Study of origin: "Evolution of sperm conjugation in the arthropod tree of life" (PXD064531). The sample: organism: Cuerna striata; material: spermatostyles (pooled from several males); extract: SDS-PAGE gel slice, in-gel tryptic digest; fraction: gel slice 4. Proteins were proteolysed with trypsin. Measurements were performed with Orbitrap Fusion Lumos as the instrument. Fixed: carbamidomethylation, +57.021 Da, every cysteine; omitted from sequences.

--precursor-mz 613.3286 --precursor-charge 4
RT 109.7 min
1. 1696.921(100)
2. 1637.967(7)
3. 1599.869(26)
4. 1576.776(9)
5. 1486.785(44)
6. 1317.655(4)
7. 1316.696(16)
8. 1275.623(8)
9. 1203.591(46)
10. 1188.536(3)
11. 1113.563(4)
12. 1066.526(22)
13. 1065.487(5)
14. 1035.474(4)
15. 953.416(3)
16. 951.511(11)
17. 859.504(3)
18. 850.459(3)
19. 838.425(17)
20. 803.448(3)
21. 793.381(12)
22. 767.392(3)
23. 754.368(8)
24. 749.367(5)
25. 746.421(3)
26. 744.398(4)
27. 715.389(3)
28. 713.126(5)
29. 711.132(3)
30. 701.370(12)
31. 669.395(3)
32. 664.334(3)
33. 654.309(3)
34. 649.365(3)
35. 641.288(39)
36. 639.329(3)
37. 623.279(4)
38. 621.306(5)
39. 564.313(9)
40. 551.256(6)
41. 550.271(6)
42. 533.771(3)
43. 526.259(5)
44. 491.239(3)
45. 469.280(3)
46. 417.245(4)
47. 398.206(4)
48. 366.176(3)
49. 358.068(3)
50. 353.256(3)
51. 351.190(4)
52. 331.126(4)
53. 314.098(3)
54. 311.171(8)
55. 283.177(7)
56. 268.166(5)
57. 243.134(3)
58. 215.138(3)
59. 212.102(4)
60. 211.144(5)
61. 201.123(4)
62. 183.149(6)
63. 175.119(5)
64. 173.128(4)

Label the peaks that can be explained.
y14: 1696.92
y9: 1203.59
y12: 1486.79
b7: 641.29
y13: 1599.87
y8: 1066.53
y6: 838.43
y10: 1316.70
y5: 701.37
y7: 951.51
y4: 564.31
b8: 754.37
b4: 311.17
a4: 283.18
LP-CO internal: 183.15
b6: 526.26
y1: 175.12
LP internal: 211.14
PLG internal: 268.17
b5: 398.21
b3: 212.10
y5^2: 351.19
SQD internal: 331.13
y3: 417.25
b7-H2O: 623.28
y11^2: 715.39
IE internal: 243.13
LHD internal: 366.18
y8^2: 533.77
IE-CO internal: 215.14

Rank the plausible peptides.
{"PGGVSQDLPLGLLHDIHHFIER": "confident"}

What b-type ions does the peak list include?
b3, b4, b5, b6, b7 and b8.

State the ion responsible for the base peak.
m/z 1696.921 is assigned as y14, that is, the last 14 residues (PLGLLHDIHHFIER), charge 1+.

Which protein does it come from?
Complex I-49kD (g.26513, A0A1B6EN86, Cuerna arida), residues 143 to 164 (other genes whose proteins hold it: 1).

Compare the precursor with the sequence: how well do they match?
Referenced to the computed m/z of 613.3289, the error is -0.5 ppm.